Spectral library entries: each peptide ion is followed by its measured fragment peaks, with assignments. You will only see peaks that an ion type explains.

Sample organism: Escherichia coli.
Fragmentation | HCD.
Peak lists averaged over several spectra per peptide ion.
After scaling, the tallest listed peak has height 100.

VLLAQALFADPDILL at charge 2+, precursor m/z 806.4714
120.082	32	F immonium
132.103	11	y_1
185.167	18	a_2
213.161	41	b_2
245.188	100	y_2
271.142	9	AQA internal
326.173	55	PDI internal
326.245	23	b_3
328.116	37	DPD internal
334.141	20	FAD internal
397.285	22	b_4
439.259	18	PDIL internal
441.202	15	DPDI internal
508.317	16	b_5-17
525.347	13	b_5
568.390	10	a_6
570.357	19	y_5
579.363	10	b_6-17
596.381	66	b_6
597.395	11	b_6 isotope
709.467	46	b_7
856.537	38	b_8
927.577	27	b_9
1042.601	40	b_10
1254.679	14	b_12
Posterior probability: 99%

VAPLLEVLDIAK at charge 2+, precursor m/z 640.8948
129.102	46	y_1-18
130.086	31	y_1-17
143.118	66	a_2
147.113	53	y_1
171.113	37	b_2
200.139	14	y_2-18
201.123	61	y_2-17
218.150	54	y_2
268.165	16	b_3
300.155	11	DIA internal
324.228	39	PLL internal
328.186	32	VLD internal
331.234	42	y_3
356.218	15	LLE internal
446.260	35	y_4
453.271	37	PLLE internal
457.228	27	EVLD internal
552.341	17	PLLEV internal
555.841	35	y_10(2+)
559.344	31	y_5
658.412	33	y_6
769.442	9	y_7-18
787.454	55	y_7
900.539	100	y_8
1013.622	32	y_9
1110.671	12	y_10
Posterior probability: 99%

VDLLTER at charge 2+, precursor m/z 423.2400
112.085	2	R-17 immonium
158.091	5	y_1-17
175.117	43	y_1
187.105	32	a_2
197.127	6	LT-18 internal
201.122	7	DL-28 internal
215.100	34	b_2
215.137	6	LT internal
229.116	6	DL internal
231.095	4	TE internal
287.133	5	y_2-17
304.160	6	y_2
328.184	6	b_3
388.180	6	y_3-17
405.205	59	y_3
500.279	6	y_4-18
501.262	6	y_4-17
518.288	68	y_4
631.371	95	y_5
728.384	7	y_6-18
746.395	100	y_6
Posterior probability: 99%